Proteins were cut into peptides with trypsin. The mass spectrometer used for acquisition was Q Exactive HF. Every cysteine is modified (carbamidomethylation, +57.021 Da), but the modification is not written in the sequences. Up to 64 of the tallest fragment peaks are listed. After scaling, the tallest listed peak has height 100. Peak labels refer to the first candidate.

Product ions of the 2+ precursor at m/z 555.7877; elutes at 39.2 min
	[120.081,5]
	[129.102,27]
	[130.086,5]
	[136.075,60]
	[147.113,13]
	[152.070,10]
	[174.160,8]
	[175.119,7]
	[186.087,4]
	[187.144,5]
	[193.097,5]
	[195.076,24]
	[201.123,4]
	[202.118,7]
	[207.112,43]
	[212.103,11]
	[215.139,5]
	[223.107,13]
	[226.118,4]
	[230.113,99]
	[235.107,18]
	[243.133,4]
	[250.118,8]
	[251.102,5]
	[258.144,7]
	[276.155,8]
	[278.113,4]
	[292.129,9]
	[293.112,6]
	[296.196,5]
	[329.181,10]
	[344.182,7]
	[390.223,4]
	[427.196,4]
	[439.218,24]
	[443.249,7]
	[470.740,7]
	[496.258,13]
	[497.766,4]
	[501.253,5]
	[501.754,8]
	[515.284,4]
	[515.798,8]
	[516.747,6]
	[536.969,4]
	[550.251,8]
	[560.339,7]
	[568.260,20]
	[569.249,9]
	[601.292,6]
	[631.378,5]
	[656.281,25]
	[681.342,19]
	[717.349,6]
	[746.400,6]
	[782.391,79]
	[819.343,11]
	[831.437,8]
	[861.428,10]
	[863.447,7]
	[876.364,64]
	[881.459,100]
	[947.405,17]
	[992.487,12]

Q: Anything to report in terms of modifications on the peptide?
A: The answer is no.

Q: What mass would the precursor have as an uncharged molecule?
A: 1109.561 Da, from (m/z − 1.00728) × 2.

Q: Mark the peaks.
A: 881.459: y7, 230.113: b2, 782.391: y6, 136.075: imm(Y), 129.102: y1-H2O, 439.218: y3, 568.260: y4, 681.342: y5, 496.258: y8-H2O^2, 147.113: y1, 992.487: y8-NH3, 212.103: b2-H2O, 329.181: b3, 550.251: y4-H2O, 276.155: y2, 344.182: int(TIE), 443.249: int(VTIE), 863.447: y7-H2O, 202.118: a2, 258.144: y2-H2O, 293.112: int(EY), 130.086: y1-NH3, 215.139: int(TI), 187.144: int(TI-CO), 243.133: int(IE), 201.123: int(VT)

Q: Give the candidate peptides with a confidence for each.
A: TQVTIEYEK
Match confidence: confident

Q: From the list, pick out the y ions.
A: y1, y2, y3, y4, y5, y6 and y7.

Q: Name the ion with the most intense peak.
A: mz=881.459; ion=y7; description=the last 7 residues (VTIEYEK), charge 1+

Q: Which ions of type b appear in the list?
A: b2 and b3.

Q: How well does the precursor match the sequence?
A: We calculate m/z 555.7875, so the error is +0.4 ppm.